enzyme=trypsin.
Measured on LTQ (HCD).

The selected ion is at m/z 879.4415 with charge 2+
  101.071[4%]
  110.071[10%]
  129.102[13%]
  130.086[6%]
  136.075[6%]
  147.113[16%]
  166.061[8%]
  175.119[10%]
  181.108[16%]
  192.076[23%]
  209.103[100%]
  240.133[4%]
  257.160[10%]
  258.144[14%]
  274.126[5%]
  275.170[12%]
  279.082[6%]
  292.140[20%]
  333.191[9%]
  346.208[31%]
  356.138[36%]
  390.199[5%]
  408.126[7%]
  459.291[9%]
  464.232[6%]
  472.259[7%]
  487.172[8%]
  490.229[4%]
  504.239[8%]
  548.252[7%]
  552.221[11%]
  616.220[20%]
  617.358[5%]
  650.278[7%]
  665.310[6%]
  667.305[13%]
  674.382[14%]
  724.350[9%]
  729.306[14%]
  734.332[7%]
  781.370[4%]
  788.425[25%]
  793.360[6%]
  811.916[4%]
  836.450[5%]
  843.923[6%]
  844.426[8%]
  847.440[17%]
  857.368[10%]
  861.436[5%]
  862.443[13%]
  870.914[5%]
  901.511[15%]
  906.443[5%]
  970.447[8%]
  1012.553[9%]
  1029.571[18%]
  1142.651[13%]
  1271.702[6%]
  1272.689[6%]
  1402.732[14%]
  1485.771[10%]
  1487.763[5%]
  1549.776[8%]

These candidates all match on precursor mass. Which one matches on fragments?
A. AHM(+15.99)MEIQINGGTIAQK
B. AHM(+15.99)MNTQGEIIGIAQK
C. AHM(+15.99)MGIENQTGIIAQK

Candidate A. Tally of matched b and y ions: 21 for A, 11 for B and 11 for C.

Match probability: 99%
Peak annotations: 147.113 y1, 275.170 y2, 346.208 y3, 459.291 y4, 617.358 y6, 674.382 y7, 788.425 y8, 901.511 y9, 1029.571 y10, 1142.651 y11, 1271.702 y12, 1402.732 y13, 1549.776 y14, 843.923 y15^2+, 209.103 b2, 356.138 b3, 487.172 b4, 616.220 b5, 729.306 b6, 857.368 b7, 970.447 b8, 129.102 y1-H2O, 130.086 y1-NH3, 257.160 y2-H2O, 258.144 y2-NH3, 1012.553 y10-NH3, 1485.771 y14-CH4SO, 811.916 y15-CH4SO^2+, 292.140 b3-CH4SO, 552.221 b5-CH4SO, 665.310 b6-CH4SO, 793.360 b7-CH4SO, 906.443 b8-CH4SO, 181.108 a2, 847.440 parent-CH4SO^2+, 870.914 parent-NH3^2+, 279.082 int M(+15.99)M, 408.126 int M(+15.99)ME, 101.071 immonium Q, 110.071 immonium H, 844.426 y15^2+ iso1